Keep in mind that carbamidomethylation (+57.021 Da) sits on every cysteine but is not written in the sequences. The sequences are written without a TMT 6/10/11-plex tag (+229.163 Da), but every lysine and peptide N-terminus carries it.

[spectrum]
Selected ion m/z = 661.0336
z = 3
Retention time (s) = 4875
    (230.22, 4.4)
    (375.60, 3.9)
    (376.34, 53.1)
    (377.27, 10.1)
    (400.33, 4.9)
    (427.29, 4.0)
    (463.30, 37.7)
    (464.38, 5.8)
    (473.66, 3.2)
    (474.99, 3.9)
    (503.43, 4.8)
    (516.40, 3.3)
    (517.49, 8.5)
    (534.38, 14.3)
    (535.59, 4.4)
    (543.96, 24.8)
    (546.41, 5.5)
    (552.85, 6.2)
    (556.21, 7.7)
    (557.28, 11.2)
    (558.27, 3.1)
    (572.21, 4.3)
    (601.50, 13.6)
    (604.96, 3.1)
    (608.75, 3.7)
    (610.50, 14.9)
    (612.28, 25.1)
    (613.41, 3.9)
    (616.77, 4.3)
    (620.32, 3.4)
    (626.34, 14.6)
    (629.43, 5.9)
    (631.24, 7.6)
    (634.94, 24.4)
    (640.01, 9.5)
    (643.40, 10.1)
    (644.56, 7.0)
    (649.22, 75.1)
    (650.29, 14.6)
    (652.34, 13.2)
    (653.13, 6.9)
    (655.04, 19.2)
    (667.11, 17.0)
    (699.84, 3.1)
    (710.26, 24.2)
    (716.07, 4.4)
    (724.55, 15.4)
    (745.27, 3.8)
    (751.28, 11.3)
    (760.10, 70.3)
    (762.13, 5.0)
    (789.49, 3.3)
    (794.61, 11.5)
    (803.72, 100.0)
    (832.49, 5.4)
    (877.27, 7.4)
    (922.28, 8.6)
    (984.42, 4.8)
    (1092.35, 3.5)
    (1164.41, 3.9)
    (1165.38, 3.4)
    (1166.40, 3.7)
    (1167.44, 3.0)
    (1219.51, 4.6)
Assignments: 376.34 = y1; 463.30 = y2; 534.38 = y3; 649.22 = y4; 557.28 = b3; 832.49 = b6; 517.49 = b9++; 552.85 = b10++; 610.50 = b11++; 667.11 = b12++; 724.55 = b13++; 760.10 = b14++; 803.72 = b15++; 516.40 = y3-H2O; 626.34 = b4-H2O; 543.96 = b10-H2O++; 601.50 = b11-H2O++; 794.61 = b15-H2O++; 751.28 = b14-H2O++ or b14-NH3++; 655.04 = p-H2O+++; 377.27 = y1 iso1; 464.38 = y2 iso1; 558.27 = b3 iso1; 650.29 = y4 iso1
Ranked matches:
1. TLLSTSGGSADIDASK (prob. 99%)
PTMs: only the fixed ones | Precursor error: +0.4 ppm | Cleavages seen: 9 of 15 | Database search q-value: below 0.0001 | Order not fixed by the main ion series: T1-L3, S4-S6, G7-S9

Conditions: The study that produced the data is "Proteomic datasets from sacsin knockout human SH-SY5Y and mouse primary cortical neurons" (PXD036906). The origin of the sample is Mus musculus. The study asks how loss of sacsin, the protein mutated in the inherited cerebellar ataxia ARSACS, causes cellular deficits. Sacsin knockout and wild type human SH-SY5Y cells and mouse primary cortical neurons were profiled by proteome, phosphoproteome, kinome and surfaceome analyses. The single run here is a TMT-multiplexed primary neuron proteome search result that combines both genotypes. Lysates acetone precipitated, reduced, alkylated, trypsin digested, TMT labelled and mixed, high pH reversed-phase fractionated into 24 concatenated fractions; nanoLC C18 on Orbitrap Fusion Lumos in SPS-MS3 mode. The peptides result from digestion with trypsin. Method used for fragmentation: CID. Expect fragment mass errors of up to 0.5 m/z.